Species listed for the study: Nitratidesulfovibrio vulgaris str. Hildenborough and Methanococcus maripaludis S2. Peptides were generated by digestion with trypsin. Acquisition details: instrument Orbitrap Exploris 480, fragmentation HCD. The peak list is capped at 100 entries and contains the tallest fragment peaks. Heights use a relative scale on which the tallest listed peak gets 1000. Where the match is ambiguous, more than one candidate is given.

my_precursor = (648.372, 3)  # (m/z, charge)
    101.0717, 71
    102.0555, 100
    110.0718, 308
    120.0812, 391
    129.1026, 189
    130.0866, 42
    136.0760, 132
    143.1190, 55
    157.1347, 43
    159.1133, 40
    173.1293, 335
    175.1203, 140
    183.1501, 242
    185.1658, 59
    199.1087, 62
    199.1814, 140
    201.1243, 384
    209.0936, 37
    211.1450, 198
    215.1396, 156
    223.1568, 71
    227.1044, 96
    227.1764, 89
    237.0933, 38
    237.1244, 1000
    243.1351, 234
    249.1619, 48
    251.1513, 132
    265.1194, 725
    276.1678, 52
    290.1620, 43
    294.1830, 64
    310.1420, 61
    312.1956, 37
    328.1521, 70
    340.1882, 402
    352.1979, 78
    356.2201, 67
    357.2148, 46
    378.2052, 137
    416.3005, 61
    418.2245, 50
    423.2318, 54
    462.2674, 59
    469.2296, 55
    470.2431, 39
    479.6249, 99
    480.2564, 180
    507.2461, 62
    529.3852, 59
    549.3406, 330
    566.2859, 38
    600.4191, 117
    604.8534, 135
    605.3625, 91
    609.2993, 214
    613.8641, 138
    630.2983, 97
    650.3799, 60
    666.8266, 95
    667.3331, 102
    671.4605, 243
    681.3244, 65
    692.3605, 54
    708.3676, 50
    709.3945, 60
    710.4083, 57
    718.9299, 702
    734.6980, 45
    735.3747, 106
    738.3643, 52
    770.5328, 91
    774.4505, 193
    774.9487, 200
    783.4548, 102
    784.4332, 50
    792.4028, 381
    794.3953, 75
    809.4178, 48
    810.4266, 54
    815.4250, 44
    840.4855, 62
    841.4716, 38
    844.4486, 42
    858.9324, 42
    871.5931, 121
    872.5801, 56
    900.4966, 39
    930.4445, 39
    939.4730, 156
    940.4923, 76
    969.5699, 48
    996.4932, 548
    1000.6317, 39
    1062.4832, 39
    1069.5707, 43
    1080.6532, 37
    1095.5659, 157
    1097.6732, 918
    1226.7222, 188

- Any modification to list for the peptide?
  No, there is none to report.

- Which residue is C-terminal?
  K = lysine.

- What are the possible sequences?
  TYIEPIEPETVAAIIRK 99%

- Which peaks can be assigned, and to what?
  237.1244 [a2]; 1097.6732 [y10]; 265.1194 [b2]; 718.9299 [y13^2]; 340.1882 [internal IEP]; 201.1243 [internal TV]; 173.1293 [internal TV-CO]; 549.3406 [y10^2]; 671.4605 [y6]; 183.1501 [internal PI-CO]; 243.1351 [internal IE]; 774.9487 [y14-NH3^2]; 211.1450 [internal PI]; 774.4505 [y14-H2O^2]; 129.1026 [y1-H2O]; 1226.7222 [y11]; 215.1396 [internal IE-CO]; 199.1814 [internal II-CO]; 613.8641 [y11^2]; 378.2052 [b3]; 604.8534 [y11-H2O^2]; 136.0760 [immonium Y]; 600.4191 [y5]; 667.3331 [internal PIEPET]; 783.4548 [y14^2]; 102.0555 [immonium E]; 227.1044 [internal EP]; 770.5328 [y7]; 227.1764 [internal II]; 328.1521 [internal PET]; 507.2461 [b4]; 199.1087 [internal EP-CO]; 416.3005 [y3]; 310.1420 [internal PET-H2O]; 529.3852 [y4]; 710.4083 [y13-NH3^2]; 469.2296 [internal EPIE]; 130.0866 [y1-NH3]; 1000.6317 [y9]; 566.2859 [internal PIEPE]; 209.0936 [internal EP-H2O]; 1080.6532 [y10-NH3]

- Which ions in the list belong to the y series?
  y3, y4, y5, y6, y7, y9, y10, y11, y13 and y14.

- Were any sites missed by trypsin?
  Cleavage did not occur after R16; the total is 1.